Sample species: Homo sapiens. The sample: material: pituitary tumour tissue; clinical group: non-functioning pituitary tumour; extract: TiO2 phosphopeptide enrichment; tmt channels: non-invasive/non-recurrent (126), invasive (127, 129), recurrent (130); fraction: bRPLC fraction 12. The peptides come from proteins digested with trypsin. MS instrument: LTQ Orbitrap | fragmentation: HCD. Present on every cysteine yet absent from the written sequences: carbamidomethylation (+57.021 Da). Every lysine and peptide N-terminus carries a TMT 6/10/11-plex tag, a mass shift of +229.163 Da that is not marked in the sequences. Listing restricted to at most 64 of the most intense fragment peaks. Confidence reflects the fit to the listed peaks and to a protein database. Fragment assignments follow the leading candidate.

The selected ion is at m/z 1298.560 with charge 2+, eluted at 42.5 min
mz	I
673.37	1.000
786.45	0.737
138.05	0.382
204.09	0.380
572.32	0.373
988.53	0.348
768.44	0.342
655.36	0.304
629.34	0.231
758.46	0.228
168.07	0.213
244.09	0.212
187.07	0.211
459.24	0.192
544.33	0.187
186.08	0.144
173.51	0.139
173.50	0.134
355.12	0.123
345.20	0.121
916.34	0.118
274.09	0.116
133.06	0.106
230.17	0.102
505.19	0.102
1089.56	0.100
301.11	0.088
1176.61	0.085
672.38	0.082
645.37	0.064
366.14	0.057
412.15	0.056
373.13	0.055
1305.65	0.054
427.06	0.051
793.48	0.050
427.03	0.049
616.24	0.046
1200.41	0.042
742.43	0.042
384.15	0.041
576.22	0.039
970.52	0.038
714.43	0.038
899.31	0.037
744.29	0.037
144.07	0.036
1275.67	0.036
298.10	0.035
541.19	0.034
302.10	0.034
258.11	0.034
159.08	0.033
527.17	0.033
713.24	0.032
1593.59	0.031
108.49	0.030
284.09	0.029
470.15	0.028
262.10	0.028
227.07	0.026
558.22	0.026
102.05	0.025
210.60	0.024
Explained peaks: 673.37 b4, 786.45 b5, 572.32 b3, 988.53 b6, 768.44 b5-H2O, 655.36 b4-H2O, 758.46 a5, 244.09 y2-H2O, 187.07 EG internal, 459.24 b2, 544.33 a3, 345.20 b1, 133.06 y1, 230.17 whole tag, 505.19 y5, 301.11 y3-H2O, 1176.61 b8, 645.37 a4, 373.13 EGDA internal, 1305.65 b9, 576.22 y6, 970.52 b6-H2O, 302.10 y3-NH3, 258.11 AGE internal, 159.08 EG-CO internal, 262.10 y2, 558.22 y6-H2O, 102.05 immonium E
Rank 1: DNLTLW[Oxidation]TSENQGDEGDAGEGEN
Confidence in the match: 90%
Molecular formula: C102[13C]4H159N28[15N]O47
Backbone bonds with an ion: 12 of 21
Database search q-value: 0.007
Protein match: 14-3-3 protein beta/alpha (YWHAB, P31946)
Residues: 225-246
Protein's organism: Homo sapiens
Precursor neutral mass: 2595.105 Da